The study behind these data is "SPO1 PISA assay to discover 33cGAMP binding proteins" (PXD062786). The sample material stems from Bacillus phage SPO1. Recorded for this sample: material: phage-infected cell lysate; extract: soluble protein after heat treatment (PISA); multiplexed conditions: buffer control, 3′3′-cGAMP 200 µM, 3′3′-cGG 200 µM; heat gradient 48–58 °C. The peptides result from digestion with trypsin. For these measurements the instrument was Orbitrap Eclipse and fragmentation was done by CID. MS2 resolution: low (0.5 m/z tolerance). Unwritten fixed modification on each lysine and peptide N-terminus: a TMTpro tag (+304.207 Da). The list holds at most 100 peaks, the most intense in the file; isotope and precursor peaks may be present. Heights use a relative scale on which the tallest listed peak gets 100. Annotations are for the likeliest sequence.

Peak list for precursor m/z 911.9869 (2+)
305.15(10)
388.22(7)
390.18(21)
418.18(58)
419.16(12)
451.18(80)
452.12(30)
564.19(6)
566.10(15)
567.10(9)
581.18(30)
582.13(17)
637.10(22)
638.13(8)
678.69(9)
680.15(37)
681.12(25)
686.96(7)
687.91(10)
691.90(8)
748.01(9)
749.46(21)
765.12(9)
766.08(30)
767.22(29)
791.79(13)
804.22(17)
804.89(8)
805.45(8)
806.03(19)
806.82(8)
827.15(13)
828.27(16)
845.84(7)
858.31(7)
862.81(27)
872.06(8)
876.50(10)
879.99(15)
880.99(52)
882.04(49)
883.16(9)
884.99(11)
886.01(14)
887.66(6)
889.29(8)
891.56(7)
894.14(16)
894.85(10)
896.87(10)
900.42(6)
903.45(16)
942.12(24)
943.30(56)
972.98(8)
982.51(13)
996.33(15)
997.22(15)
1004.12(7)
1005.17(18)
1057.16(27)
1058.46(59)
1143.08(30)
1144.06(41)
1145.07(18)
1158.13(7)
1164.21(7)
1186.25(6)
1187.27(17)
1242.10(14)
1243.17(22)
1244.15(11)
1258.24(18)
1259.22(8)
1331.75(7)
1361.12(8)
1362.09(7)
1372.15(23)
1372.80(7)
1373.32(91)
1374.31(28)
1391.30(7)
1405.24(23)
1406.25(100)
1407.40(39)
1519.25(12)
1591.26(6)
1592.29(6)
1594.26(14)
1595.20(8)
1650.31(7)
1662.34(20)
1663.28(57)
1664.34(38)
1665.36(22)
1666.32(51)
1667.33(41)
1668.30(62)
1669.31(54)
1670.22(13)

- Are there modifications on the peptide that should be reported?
  None.

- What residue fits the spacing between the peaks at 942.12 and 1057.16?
  The distance between the peaks is 115.04, which fits the residue mass of aspartate (D), 115.03.

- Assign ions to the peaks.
  y1 +K (451.18); y2 +D (566.10); y3 +A (637.10); y4 +E (766.08); y5 +D (880.99); y6 +D (996.33); y7 +F (1143.08); y9 +YV (1405.24); b1 +I (418.18); b2 +Y (581.18); b3 +V (680.15); b4 +F (827.15); b5 +D (942.12); b6 +D (1057.16); b7 +E (1186.25); a1 (390.18); b1 13C (419.16); y1 13C (452.12); y3 13C (638.13)

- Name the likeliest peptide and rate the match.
  IYVFDDEADK, 99%

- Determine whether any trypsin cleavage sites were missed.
  Missed cleavages: none.

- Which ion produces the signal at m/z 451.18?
  m/z 451.18 is labelled y1, which refers to the last residue (K), charge 1+.

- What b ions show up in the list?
  b1, b2, b3, b4, b5, b6 and b7.

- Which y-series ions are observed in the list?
  y1, y2, y3, y4, y5, y6, y7 and y9.